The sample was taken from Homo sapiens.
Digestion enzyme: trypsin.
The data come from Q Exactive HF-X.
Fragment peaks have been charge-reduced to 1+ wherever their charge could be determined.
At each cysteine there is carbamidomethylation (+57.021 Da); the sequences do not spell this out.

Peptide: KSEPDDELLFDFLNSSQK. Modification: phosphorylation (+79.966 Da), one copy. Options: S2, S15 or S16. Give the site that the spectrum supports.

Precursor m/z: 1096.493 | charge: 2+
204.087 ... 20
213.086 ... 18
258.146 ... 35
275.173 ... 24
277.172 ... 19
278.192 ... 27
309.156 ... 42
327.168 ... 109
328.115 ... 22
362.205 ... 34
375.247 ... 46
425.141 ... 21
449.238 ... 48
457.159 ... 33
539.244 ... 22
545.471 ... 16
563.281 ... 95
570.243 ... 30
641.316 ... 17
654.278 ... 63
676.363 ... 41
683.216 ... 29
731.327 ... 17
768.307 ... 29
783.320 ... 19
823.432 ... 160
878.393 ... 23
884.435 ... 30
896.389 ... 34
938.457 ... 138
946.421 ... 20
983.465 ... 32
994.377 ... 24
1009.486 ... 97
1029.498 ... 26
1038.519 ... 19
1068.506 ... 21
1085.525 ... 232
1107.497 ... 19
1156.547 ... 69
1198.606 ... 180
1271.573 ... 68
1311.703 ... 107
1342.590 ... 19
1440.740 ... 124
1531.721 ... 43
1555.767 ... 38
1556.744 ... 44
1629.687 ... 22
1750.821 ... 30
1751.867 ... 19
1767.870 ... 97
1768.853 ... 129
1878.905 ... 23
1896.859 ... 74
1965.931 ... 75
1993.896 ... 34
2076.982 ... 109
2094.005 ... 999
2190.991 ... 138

Site assignment: S2 (KS[Phospho]EPDDELLFDFLNSSQK). y(7) at 823.432, y(9) at 1085.525 and y(10) at 1198.606 can be explained by S2 but not by S15. S2 fits y(7) at 823.432, y(9) at 1085.525 and y(10) at 1198.606; the alternative, S16, fails to.

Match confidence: high
Explained peaks: 213.086 int(PD), 258.146 y(2)-NH3, 275.173 y(2), 327.168 b(3)-H3PO4, 328.115 int(PDD), 362.205 y(3), 425.141 b(3), 449.238 y(4), 457.159 int(EPDD), 539.244 b(5)-H3PO4, 563.281 y(5), 570.243 int(PDDEL), 654.278 b(6)-H3PO4, 676.363 y(6), 783.320 b(7)-H3PO4, 823.432 y(7), 884.435 y(15)(2+), 896.389 b(8)-H3PO4, 938.457 y(8), 983.465 y(17)-H3PO4(2+), 994.377 b(8), 1009.486 b(9)-H3PO4, 1068.506 y(9)-NH3, 1085.525 y(9), 1156.547 b(10)-H3PO4, 1198.606 y(10), 1271.573 b(11)-H3PO4, 1311.703 y(11), 1440.740 y(12), 1531.721 b(13)-H3PO4, 1555.767 y(13), 1629.687 b(13), 1750.821 y(15)-NH3, 1767.870 y(15), 1878.905 y(16)-H2O, 1896.859 y(16), 1965.931 y(17)-H3PO4